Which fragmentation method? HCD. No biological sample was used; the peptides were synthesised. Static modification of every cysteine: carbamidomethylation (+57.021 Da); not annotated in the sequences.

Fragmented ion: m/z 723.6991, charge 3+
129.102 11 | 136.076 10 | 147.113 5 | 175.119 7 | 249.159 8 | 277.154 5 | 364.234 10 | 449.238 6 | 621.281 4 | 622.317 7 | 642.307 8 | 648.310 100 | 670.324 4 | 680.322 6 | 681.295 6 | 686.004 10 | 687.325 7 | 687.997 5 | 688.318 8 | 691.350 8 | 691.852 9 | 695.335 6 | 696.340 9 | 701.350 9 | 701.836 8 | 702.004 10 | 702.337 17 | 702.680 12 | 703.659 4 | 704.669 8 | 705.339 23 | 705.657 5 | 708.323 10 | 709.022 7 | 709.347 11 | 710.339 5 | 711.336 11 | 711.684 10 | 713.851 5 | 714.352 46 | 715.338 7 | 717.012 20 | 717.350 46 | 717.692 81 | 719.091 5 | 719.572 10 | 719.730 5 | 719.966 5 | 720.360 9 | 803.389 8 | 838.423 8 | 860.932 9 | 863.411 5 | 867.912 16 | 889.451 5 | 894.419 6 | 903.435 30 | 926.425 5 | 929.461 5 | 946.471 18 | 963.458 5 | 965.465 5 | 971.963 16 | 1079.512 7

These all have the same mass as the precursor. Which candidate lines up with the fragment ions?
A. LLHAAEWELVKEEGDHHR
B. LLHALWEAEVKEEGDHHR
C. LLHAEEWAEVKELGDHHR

The answer is LLHAEEWAEVKELGDHHR, option C.

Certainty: high
Assignments: 175.119 = y1; 364.234 = b3; 449.238 = y3; 621.281 = y5; 648.310 = y16(3+); 686.004 = y17(3+); 717.350 = y6-NH3; 717.692 = parent-H2O(3+); 803.389 = y13(2+); 860.932 = b15(2+); 863.411 = y7; 867.912 = y14(2+); 894.419 = y15-H2O(2+); 903.435 = y15(2+); 929.461 = b16(2+); 963.458 = y16-NH3(2+); 971.963 = y16(2+); 1079.512 = b9